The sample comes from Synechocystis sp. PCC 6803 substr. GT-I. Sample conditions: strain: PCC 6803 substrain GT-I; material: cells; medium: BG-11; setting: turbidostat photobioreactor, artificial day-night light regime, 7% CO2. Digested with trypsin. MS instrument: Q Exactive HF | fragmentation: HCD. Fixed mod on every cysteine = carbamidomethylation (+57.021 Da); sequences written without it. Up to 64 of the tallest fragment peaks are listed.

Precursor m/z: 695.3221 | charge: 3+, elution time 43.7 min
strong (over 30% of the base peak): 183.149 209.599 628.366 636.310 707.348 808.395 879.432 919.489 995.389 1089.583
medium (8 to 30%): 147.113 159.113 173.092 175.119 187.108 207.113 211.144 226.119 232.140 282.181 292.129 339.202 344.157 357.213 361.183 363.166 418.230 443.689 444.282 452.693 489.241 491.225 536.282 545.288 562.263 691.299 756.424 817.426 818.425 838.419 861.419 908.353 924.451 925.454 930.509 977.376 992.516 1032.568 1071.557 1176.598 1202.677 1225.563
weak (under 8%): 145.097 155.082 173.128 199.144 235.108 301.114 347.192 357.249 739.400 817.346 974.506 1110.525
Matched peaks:
y1	175.119
y2	232.140
y3	361.183
y4	489.241
y5	636.310
y6	707.348
y7	808.395
y8	879.432
y9	992.516
y10 2+	545.288
y11	1176.598
b2	235.108
b3	292.129
b4	363.166
b5	491.225
b6	562.263
b7	691.299
b9	908.353
b10	995.389
y3-NH3	344.157
y8-H2O	861.419
y9-H2O	974.506
y10-H2O	1071.557
y10-H2O 2+	536.282
b10-H2O	977.376
a2	207.113
int(AT-CO)	145.097
int(AT-H2O)	155.082
int(AT)	173.092
int(PI-CO)	183.149
int(PI)	211.144
int(PIA)	282.181
What it could be:
1) FSGAQAEGCSPIATAFQEGR [99%]
Chemical formula: C88H134N26O31S
Monoisotopic mass: 2082.9429 Da
Precursor error: +0.8 ppm
Matched intensity: 59%
Bonds covered: 17 of 19
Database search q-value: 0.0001
From protein: Threonine synthase (thrC, P73711)
Species: Synechocystis sp.
Precursor neutral mass: 2082.944 Da
Order taken from the database: F1-S2, G8-C9
Likely co-fragmented peptide: SVIGIYQPIAAEK (2+), giving y1 147.113, b2 187.108, y3 347.192, b4 357.213, y4 418.230, y6 628.366, y7 756.424, y8 919.489, y9 1032.568, y11 1202.677